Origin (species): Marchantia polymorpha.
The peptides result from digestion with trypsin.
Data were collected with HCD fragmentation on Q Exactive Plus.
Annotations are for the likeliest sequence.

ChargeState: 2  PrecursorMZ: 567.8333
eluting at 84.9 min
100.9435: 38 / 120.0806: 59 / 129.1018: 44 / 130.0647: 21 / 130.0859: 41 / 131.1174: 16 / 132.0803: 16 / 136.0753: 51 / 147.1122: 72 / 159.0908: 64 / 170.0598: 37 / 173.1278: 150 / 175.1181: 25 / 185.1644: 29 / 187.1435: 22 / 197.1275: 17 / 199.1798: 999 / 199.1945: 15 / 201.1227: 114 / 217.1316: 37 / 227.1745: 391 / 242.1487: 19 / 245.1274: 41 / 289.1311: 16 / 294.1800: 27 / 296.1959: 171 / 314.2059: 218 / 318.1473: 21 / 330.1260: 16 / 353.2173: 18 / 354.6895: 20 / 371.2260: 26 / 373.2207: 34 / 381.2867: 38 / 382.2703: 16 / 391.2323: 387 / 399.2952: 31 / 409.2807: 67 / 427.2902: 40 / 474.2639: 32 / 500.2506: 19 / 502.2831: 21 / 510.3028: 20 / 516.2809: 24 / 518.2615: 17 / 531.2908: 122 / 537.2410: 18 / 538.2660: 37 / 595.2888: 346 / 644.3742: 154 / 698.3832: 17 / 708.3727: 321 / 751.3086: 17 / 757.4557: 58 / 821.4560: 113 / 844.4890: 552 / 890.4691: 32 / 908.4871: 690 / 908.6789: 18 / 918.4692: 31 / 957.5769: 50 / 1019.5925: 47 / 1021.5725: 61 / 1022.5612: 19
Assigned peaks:
147.11,y1
294.18,y2
391.23,y3
538.27,y4
595.29,y5
708.37,y6
354.69,y6(2+)
821.46,y7
908.49,y8
1021.57,y9
227.17,b2
314.21,b3
427.29,b4
129.10,y1-H2O
130.09,y1-NH3
373.22,y3-H2O
531.29,y5-CH4SO
644.37,y6-CH4SO
757.46,y7-CH4SO
844.49,y8-CH4SO
890.47,y8-H2O
957.58,y9-CH4SO
502.28,y9-H2O(2+)
296.20,b3-H2O
409.28,b4-H2O
199.18,a2
399.30,a4
173.13,int LS-CO
201.12,int LS
217.13,int PF-CO
245.13,int PF
318.15,int LGM(+15.99)
371.23,int SLLG
120.08,immonium F
Sequences that fit: {"LLSLLGM(+15.99)PFK": "99%"}
Mods: oxidation on M7 | Monoisotopic mass: 1133.6519 Da | Error: +0.2 ppm | Cleavages seen: 9 of 9 | Protein's organism: Marchantia polymorpha | Neutral mass: 1133.652 Da | Order not shown by the fragments: none